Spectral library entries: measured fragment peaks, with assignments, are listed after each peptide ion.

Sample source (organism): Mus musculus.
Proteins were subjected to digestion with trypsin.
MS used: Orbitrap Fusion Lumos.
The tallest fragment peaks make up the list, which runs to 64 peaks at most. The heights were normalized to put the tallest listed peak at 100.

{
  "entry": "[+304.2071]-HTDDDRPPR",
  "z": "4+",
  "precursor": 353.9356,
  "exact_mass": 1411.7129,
  "peaks": [[110.071,100,"imm(H)"],[112.087,9,"imm(R-NH3)"],[115.086,10],[116.070,5],[120.068,3],[122.071,3],[136.075,9],[140.082,6],[156.076,4],[157.108,4,"y(1)-H2O"],[158.092,15,"y(1)-NH3"],[159.076,4],[166.061,5],[167.092,5],[175.119,58,"y(1)"],[181.587,3],[185.055,3],[185.115,5,"y(3)++"],[195.087,5],[207.124,4],[207.643,41],[212.139,6],[221.103,4],[221.640,7,"b(1)++"],[225.043,7],[228.154,4],[230.170,8],[235.119,9],[239.114,4],[248.193,7],[255.108,9],[255.145,14,"y(2)-NH3"],[272.134,7,"DR internal"],[272.172,38,"y(2)"],[301.129,13],[303.201,6],[305.214,49,"whole tag"],[318.209,7],[321.210,5],[322.241,5],[323.225,17],[336.220,27],[352.198,7,"y(3)-NH3"],[369.224,31,"y(3)"],[371.911,5],[378.267,14],[388.251,8],[388.288,9],[406.262,15],[409.231,7],[414.278,5,"a(1)"],[442.273,6,"b(1)"],[451.320,12],[489.299,7],[506.283,13],[508.299,4,"y(4)-NH3"],[525.325,23,"y(4)"],[530.304,6],[623.325,4,"y(5)-NH3"],[640.352,22,"y(5)"],[738.353,4,"y(6)-NH3"],[755.379,7,"y(6)"],[925.562,5],[1059.684,5]]
}
ID confidence: firm

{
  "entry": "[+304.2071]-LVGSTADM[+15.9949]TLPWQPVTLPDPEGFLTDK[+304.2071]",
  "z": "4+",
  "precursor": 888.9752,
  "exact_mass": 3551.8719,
  "peaks": [[120.080,24,"imm(F)"],[136.075,14],[169.133,8,"PV-CO internal"],[175.118,8],[197.128,11,"PV internal"],[213.086,17,"PD internal"],[226.118,11,"QP internal"],[227.102,13,"PE internal"],[230.170,29],[256.144,23,"PW-CO internal"],[280.165,16,"PVT-H2O internal"],[284.124,13,"PEG internal"],[284.139,28,"PW internal"],[298.176,18,"PVT internal"],[305.214,27,"whole tag"],[323.225,10],[346.106,8],[388.288,17],[404.283,10],[411.260,8,"PVTL internal"],[412.198,38,"PWQ internal"],[418.298,29,"b(1)"],[431.192,8,"PEGF internal"],[433.273,13],[451.320,100,"y(1)"],[517.367,26,"b(2)"],[519.309,22],[522.357,11],[550.389,11],[564.404,38],[566.347,37,"y(2)"],[574.389,12,"b(3)"],[624.331,37],[629.395,10],[661.421,10,"b(4)"],[667.395,56,"y(3)"],[679.431,11],[705.389,13],[721.383,40],[738.411,8],[744.421,25],[744.459,11,"b(5)-H2O"],[762.468,20,"b(5)"],[776.484,27],[780.478,22,"y(4)"],[815.495,13,"b(6)-H2O"],[833.506,16,"b(6)"],[834.468,38],[947.551,12],[948.533,39,"b(7)"],[969.532,9],[984.568,11,"y(6)"],[1031.569,8,"b(8)-CH4SO"],[1042.584,13],[1061.594,9],[1174.678,8],[1178.605,16,"b(9)-H2O"],[1196.616,14,"b(9)"],[1210.665,27,"y(8)"],[1291.690,11,"b(10)-H2O"],[1300.713,8],[1309.701,24,"b(10)"],[1422.744,13,"y(10)"],[2665.453,25]]
}
ID confidence: firm

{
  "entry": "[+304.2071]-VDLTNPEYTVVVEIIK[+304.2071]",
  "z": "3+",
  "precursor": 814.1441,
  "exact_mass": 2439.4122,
  "peaks": [[110.071,10],[120.081,25],[136.076,24,"imm(Y)"],[159.092,6],[169.133,6],[175.119,10],[197.128,6,"LT-H2O internal"],[199.108,14,"PE-CO internal"],[199.144,5,"VV internal"],[201.123,8,"TV internal"],[215.139,5,"LT internal"],[227.103,46,"PE internal"],[228.134,5],[229.118,8,"DL internal"],[230.170,17],[243.134,5,"EI internal"],[247.107,5],[254.150,6],[305.214,22,"whole tag"],[323.225,6],[328.184,8,"VVE internal"],[362.171,8],[374.171,22],[388.288,12],[392.247,7],[404.283,7,"b(1)"],[418.298,13],[434.257,12],[451.320,75,"y(1)"],[473.203,27],[473.239,7],[519.310,14,"b(2)"],[538.352,5],[547.340,11],[548.373,9],[564.404,36,"y(2)"],[568.868,8],[588.266,23],[618.378,5],[630.450,5],[632.393,16,"b(3)"],[677.488,14,"y(3)"],[687.400,13],[701.487,6],[715.430,15,"b(4)-H2O"],[733.441,19,"b(4)"],[806.529,11,"y(4)"],[820.437,23],[829.471,17,"b(5)-H2O"],[847.483,100,"b(5)"],[905.597,10,"y(5)"],[1004.666,6,"y(6)"],[1056.553,14,"b(7)-NH3"],[1073.579,27,"b(7)"],[1236.642,5,"b(8)"],[1249.813,6],[1302.657,7],[1319.678,21,"b(9)-H2O"],[1337.689,6,"b(9)"],[1378.854,34],[1418.745,5,"b(10)-H2O"],[1491.940,24],[1655.001,8],[1726.037,11]]
}
ID confidence: firm

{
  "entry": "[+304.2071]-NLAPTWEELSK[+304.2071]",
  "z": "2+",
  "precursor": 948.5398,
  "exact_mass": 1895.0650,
  "peaks": [[120.081,3],[136.075,8],[159.091,9,"imm(W)"],[171.113,4,"PT-CO internal"],[175.118,7],[183.149,4],[199.107,4,"PT internal"],[226.118,3],[230.170,23],[232.176,7],[246.123,11],[247.107,15],[264.134,9],[274.118,6],[275.102,5],[305.214,16,"whole tag"],[316.128,4,"WE internal"],[367.177,6],[388.287,9],[389.145,4],[391.262,11,"a(1)"],[404.225,16],[405.140,6],[419.257,90,"b(1)"],[445.170,4,"WEE internal"],[446.167,4],[447.150,8],[451.319,27,"y(1)"],[504.346,37,"a(2)"],[514.229,7,"PTWE internal"],[532.341,84,"b(2)"],[538.351,38,"y(2)"],[575.383,17,"a(3)"],[603.378,100,"b(3)"],[643.271,15,"PTWEE internal"],[651.436,25,"y(3)"],[757.357,5],[762.465,3,"y(4)-H2O"],[780.477,17,"y(4)"],[801.477,6,"b(5)"],[802.481,6,"b(5) iso1"],[909.519,6,"y(5)"],[910.522,7],[988.554,4],[1047.542,9],[1095.596,15,"y(6)"],[1116.602,8,"b(7)"],[1122.568,5],[1138.580,13],[1160.625,4],[1196.645,6,"y(7)"],[1245.642,10,"b(8)"],[1277.664,3],[1293.698,49,"y(8)"],[1365.739,7],[1667.899,4],[1736.936,13],[1739.945,42],[1744.901,4],[1896.069,32,"precursor"],[1957.024,27],[2073.046,6],[2282.187,35],[2438.282,10]]
}
ID confidence: firm

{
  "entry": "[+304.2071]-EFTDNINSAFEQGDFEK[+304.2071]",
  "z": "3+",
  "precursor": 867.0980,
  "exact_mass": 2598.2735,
  "peaks": [[110.071,24],[120.081,49,"imm(F)"],[136.075,33],[159.092,6],[175.119,12],[181.097,8],[181.588,8],[183.149,6],[202.082,8,"NS internal"],[212.103,6],[213.087,8],[214.155,5],[227.102,6],[228.134,6,"NI internal"],[230.170,43],[232.177,8],[235.108,5],[240.098,10],[248.194,6],[249.123,8,"FT internal"],[272.171,6],[275.102,9],[292.129,12],[305.214,36,"whole tag"],[321.209,5],[323.225,29],[362.236,5],[363.166,5],[376.287,5],[388.288,12],[395.120,5],[406.262,6,"a(1)"],[412.146,5],[418.298,11],[434.257,19,"b(1)"],[450.317,5],[451.320,90,"y(1)"],[456.225,7],[481.252,5],[512.768,6],[548.372,8],[549.230,5],[562.349,6,"y(2)-H2O"],[564.402,11],[580.362,24,"y(2)"],[581.325,19,"b(2)"],[604.299,11],[613.307,6],[682.376,12,"b(3)"],[709.345,13],[727.429,27,"y(3)"],[748.432,5],[797.400,52,"b(4)"],[883.453,5,"a(5)"],[899.478,12,"y(5)"],[911.442,100,"b(5)"],[996.529,10,"a(6)"],[1024.526,21,"b(6)"],[1126.502,8],[1138.569,11,"b(7)"],[1374.730,5],[1441.663,8],[1578.853,5],[1848.587,5]]
}
ID confidence: firm

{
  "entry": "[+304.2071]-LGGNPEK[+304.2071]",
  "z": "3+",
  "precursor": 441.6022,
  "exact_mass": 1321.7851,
  "peaks": [[110.071,38],[115.050,3,"GG internal"],[120.081,7],[136.076,10],[139.086,3],[156.077,3],[158.092,3],[172.072,4,"GN internal"],[173.150,4],[175.119,10],[176.160,2],[178.134,2],[181.580,3],[194.647,2],[195.076,5],[195.655,4],[199.108,24,"PE-CO internal"],[222.157,3],[227.102,11,"PE internal"],[230.170,33],[232.177,8],[248.194,4],[255.145,4],[258.144,3],[272.172,2],[295.195,2],[304.211,3],[304.230,5],[305.214,62,"whole tag"],[307.092,12],[322.241,5],[323.225,15],[388.288,13],[390.303,25,"a(1)"],[404.285,8],[418.298,46,"b(1)"],[420.241,6],[432.255,2],[450.317,3],[451.320,100,"y(1)"],[461.304,3],[475.320,39,"b(2)"],[486.275,3],[491.315,5],[504.346,8,"a(3)"],[505.330,2],[532.341,47,"b(3)"],[534.283,6],[535.268,4],[549.367,6],[562.351,36,"y(2)-H2O"],[580.362,55,"y(2)"],[592.362,4],[601.362,19],[618.389,19,"a(4)"],[620.356,3],[621.359,6],[641.393,3],[646.384,40,"b(4)"],[647.369,6],[659.404,9,"y(3)-H2O"],[677.414,17,"y(3)"],[724.417,7],[757.404,4]]
}
ID confidence: firm